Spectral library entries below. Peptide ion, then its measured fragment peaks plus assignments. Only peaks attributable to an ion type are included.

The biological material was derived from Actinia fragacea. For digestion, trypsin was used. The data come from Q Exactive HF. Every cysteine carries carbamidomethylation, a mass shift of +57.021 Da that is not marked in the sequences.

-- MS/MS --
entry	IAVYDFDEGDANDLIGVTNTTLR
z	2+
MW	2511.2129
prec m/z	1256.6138
120.081 : 4.3 = imm. F
136.075 : 6.2 = imm. Y
157.133 : 3.8 = a2
175.118 : 10.2 = y1
185.128 : 26.8 = b2
235.144 : 4.7 = int VY-CO
263.102 : 2.6 = int DF
263.138 : 2.4 = int VY
279.096 : 5.8 = int YD
284.196 : 23.4 = b3
288.202 : 5.5 = y2
378.129 : 2.7 = int DFD
378.165 : 10.1 = int VYD
389.249 : 7.9 = y3
419.263 : 4.3 = a4
426.165 : 2.5 = int YDF
447.259 : 2.3 = b4
449.201 : 5.3 = int AVYD
490.297 : 6.9 = y4
507.172 : 2.1 = int DFDE
541.191 : 8.2 = int YDFD
544.274 : 3.7 = b5-H2O
562.287 : 5.8 = b5
604.340 : 11.3 = y5
688.361 : 2.3 = y6-NH3
705.386 : 54.7 = y6
804.453 : 10.1 = y7
824.380 : 4.4 = b7
843.465 : 2.0 = y8-H2O
844.449 : 3.7 = y8-NH3
861.476 : 100.0 = y8
953.421 : 2.1 = b8
974.559 : 29.5 = y9
1087.643 : 19.5 = y10
1125.470 : 2.8 = b10
1202.671 : 12.6 = y11
1316.713 : 18.6 = y12
1387.752 : 21.1 = y13
1425.564 : 2.0 = b13
1502.781 : 8.5 = y14
1542.782 : 2.1 = y15-NH3
1559.799 : 28.2 = y15
1670.827 : 2.8 = y16-H2O
1688.839 : 11.3 = y16
1803.866 : 12.3 = y17
1950.934 : 7.1 = y18
2065.967 : 4.5 = y19
2066.969 : 6.3 = y19 M+1
P(correct): 0.99

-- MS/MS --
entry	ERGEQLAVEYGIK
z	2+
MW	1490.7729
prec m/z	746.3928
101.071 : 8.4 = imm. Q
102.055 : 8.8 = a1
129.102 : 70.2 = y1-H2O
130.086 : 43.3 = y1-NH3
136.075 : 67.2 = imm. Y
147.112 : 100.0 = y1
201.122 : 15.0 = int VE-CO
229.117 : 11.1 = int VE
242.185 : 11.4 = y2-H2O
260.196 : 28.9 = y2
269.123 : 9.2 = b2-NH3
286.150 : 13.8 = b2
317.217 : 41.6 = y3
357.181 : 9.6 = b6++
392.700 : 9.2 = b7++
433.229 : 52.6 = b8-H2O++
442.233 : 8.8 = b8++
472.210 : 11.8 = b4
480.280 : 61.0 = y4
609.322 : 28.3 = y5
681.869 : 26.5 = y12++
685.360 : 9.0 = a6
708.390 : 13.7 = y6
713.354 : 15.8 = b6
737.391 : 36.7 = p-H2O++
779.424 : 18.6 = y7
784.391 : 35.5 = b7
855.462 : 9.1 = a8
883.458 : 52.8 = b8
892.504 : 8.2 = y8
984.506 : 23.1 = a9
1012.502 : 76.3 = b9
1175.563 : 19.4 = b10
1206.625 : 11.4 = y11
1232.585 : 82.0 = b11
1317.681 : 36.1 = a12
1345.665 : 31.4 = b12
1346.676 : 49.9 = b12 M+1
P(correct): 0.99

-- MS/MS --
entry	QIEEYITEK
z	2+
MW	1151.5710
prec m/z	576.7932
101.071 : 7.5 = a1
102.055 : 26.6 = imm. E
129.102 : 36.7 = y1-H2O
130.086 : 14.1 = y1-NH3
136.075 : 100.0 = imm. Y
147.112 : 28.7 = y1
197.128 : 47.0 = int IT-H2O
214.154 : 26.8 = a2
215.139 : 8.6 = int IT
224.139 : 10.4 = b2-H2O
225.123 : 10.1 = b2-NH3
241.081 : 7.0 = int EE-H2O
242.150 : 6.3 = b2
249.159 : 25.4 = int YI-CO
258.145 : 8.9 = y2-H2O
259.092 : 14.7 = int EE
265.118 : 8.0 = int EY-CO
276.153 : 8.7 = y2
277.154 : 15.4 = int YI
293.112 : 5.9 = int EY
354.163 : 8.1 = b3-NH3
377.202 : 41.1 = y3
482.222 : 6.5 = b4-H2O
483.206 : 5.9 = b4-NH3
490.285 : 18.8 = y4
567.785 : 32.1 = p-H2O++
645.288 : 16.7 = b5-H2O
653.349 : 23.9 = y5
758.367 : 6.1 = b6-H2O
782.392 : 21.1 = y6
893.421 : 10.0 = y7-H2O
911.432 : 33.5 = y7
P(correct): 0.99

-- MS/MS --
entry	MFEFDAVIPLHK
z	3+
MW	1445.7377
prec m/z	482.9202
102.055 : 3.2 = imm. E
104.053 : 31.6 = imm. M
110.071 : 27.3 = imm. H
120.081 : 35.3 = imm. F
129.102 : 8.5 = y1-H2O
130.086 : 4.0 = y1-NH3
147.112 : 8.4 = y1
247.657 : 6.8 = y4++
249.122 : 23.3 = int FE-CO
251.120 : 34.7 = a2
251.149 : 7.0 = int LH
259.107 : 5.4 = int FE-H2O
263.102 : 5.2 = int FD
266.160 : 19.5 = y2-H2O
277.117 : 21.5 = int FE
279.115 : 11.5 = b2
284.171 : 41.7 = y2
286.139 : 4.4 = int DAV
334.139 : 7.6 = int FDA
348.202 : 19.9 = int PLH
374.133 : 9.5 = int EFD-H2O
392.143 : 4.7 = int EFD
397.254 : 8.2 = y3
408.157 : 10.2 = b3
424.184 : 5.7 = int FEF
433.207 : 3.4 = int FDAV
461.287 : 3.1 = int IPLH
463.179 : 5.6 = int EFDA
476.296 : 9.0 = y4-H2O
494.307 : 100.0 = y4
539.212 : 5.7 = int FEFD
607.390 : 28.4 = y5
652.242 : 3.3 = b5-H2O
670.252 : 7.2 = b5
706.460 : 5.6 = y6
741.287 : 7.7 = b6
777.493 : 6.2 = y7
892.522 : 8.6 = y8
1039.586 : 4.8 = y9
P(correct): 0.99

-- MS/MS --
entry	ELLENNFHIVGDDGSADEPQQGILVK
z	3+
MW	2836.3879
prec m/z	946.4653
102.055 : 9.7 = a1
110.071 : 7.0 = imm. H
120.081 : 8.9 = imm. F
129.102 : 10.1 = y1-H2O
130.086 : 12.4 = y1-NH3
147.112 : 33.4 = y1
215.138 : 72.6 = a2
225.123 : 10.2 = b2-H2O
226.118 : 14.0 = int PQ
243.133 : 57.3 = b2
244.092 : 5.8 = int EN
245.076 : 10.8 = int DE
246.180 : 12.2 = y2
338.206 : 11.0 = b3-H2O
354.176 : 11.0 = int PQQ
356.218 : 6.3 = b3
357.175 : 6.5 = int LEN
359.263 : 25.5 = y3
411.197 : 7.8 = int PQQG
441.772 : 40.5 = y8++
524.281 : 7.8 = int PQQGI
529.369 : 22.1 = y5
657.429 : 12.6 = y6
785.483 : 7.6 = y7
882.537 : 100.0 = y8
979.462 : 6.1 = b8-H2O
993.564 : 7.9 = y9-H2O
997.464 : 7.4 = b8
1011.577 : 14.8 = y9
1092.544 : 12.0 = b9-H2O
1110.550 : 9.7 = b9
1126.604 : 30.8 = y10
1191.608 : 10.9 = b10-H2O
1197.639 : 10.8 = y11
1209.621 : 10.2 = b10
1298.134 : 6.1 = y24++
1341.696 : 8.0 = y13
1628.773 : 7.8 = y16
P(correct): 0.90